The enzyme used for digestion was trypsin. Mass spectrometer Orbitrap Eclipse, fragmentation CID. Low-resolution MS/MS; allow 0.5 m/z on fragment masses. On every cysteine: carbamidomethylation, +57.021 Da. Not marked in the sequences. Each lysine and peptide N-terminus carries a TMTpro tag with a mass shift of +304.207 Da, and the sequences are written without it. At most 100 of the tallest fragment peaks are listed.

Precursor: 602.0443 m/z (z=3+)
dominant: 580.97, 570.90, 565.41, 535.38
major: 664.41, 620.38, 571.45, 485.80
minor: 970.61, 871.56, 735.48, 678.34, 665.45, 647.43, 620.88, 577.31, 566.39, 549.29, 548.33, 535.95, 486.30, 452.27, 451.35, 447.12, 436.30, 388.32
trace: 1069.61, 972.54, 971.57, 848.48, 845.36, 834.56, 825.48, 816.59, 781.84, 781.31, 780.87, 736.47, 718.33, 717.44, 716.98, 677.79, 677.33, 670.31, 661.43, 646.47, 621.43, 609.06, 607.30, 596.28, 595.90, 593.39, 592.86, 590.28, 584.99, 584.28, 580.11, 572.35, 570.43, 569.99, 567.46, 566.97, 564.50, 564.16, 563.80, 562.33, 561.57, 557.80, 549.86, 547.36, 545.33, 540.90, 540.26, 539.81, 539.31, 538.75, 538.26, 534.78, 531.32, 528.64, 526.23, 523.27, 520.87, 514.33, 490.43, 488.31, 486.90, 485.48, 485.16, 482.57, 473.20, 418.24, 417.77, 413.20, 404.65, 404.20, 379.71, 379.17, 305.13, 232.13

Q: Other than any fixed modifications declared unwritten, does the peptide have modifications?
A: No modifications to list.

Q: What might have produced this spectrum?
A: AADVPIVVAVNK (prob. 99%)

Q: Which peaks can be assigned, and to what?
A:
b9(2+): 570.90
b8(2+): 535.38
y2: 565.41
b10(2+): 620.38
y3: 664.41
b7(2+): 485.80
y1: 451.35
y4: 735.48
y2+i: 566.39
y2-NH3: 548.33
y3-NH3: 647.43
y1+i: 452.27
b6(2+): 436.30
b7: 970.61
b6: 871.56
y3+i: 665.45
b4: 661.43
y2-H2O: 547.36
y4-H2O: 717.44
y5: 834.56
y4+i: 736.47
b7+i: 971.57

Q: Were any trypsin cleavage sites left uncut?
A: None present.

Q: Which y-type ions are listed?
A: y1, y2, y3, y4 and y5.

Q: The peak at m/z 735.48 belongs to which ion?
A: Ion y4 is the peak at m/z 735.48: the last 4 residues (AVNK), charge 1+.

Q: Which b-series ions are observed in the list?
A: b4, b6, b7, b8, b9 and b10.